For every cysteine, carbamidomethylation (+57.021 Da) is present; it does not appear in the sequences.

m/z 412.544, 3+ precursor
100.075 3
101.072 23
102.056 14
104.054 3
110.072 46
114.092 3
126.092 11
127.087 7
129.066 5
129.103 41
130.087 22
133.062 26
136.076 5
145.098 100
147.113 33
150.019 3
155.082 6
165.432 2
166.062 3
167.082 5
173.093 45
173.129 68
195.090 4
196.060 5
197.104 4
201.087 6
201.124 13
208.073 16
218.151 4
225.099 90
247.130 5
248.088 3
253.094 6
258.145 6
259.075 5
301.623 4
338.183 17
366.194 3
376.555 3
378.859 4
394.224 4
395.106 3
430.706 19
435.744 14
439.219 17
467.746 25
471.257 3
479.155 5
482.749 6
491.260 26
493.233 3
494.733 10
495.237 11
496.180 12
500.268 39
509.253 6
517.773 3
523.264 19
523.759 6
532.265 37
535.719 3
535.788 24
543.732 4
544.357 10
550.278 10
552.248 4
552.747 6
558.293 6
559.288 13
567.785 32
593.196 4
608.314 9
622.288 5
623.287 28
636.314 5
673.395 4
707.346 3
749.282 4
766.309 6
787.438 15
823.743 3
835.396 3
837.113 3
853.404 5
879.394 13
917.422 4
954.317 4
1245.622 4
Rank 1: TAEM(ox)NERLQK (confidence 99%)
Modified residues: oxidation on M4 | Chemical formula: C49H86N16O19S | Theoretical neutral mass: 1234.5976 Da | Intensity explained: 45% | Backbone bonds with an ion: 7 of 9 | Source protein: SWI/SNF-related matrix-associated actin-dependent regulator of chromatin subfamily A member 1 (SMARCA1, P28370) | Residues: 688-697 | Precursor neutral mass: 1234.610 Da | Order taken from the database: R7-Q9
Ions assigned:
y1	147.113
y4	544.357
y5	673.395
y6	787.438
y6²⁺	394.224
y7²⁺	467.746
y8²⁺	532.265
y9²⁺	567.785
y9³⁺	378.859
b2	173.093
y1-H2O	129.103
y1-NH3	130.087
y2-NH3	258.145
y7-CH4SO²⁺	435.744
y8-CH4SO²⁺	500.268
y8-H2O²⁺	523.264
y8-NH3²⁺	523.759
y9-CH4SO²⁺	535.788
b2-H2O	155.082
a2	145.098
immonium Q	101.072
immonium E	102.056
immonium M	104.054

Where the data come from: Origin (species): Homo sapiens. Experimental condition: method: Q Exactive, LC-MS/MS. Peptides were generated by digestion with trypsin. Fragmentation technique: HCD.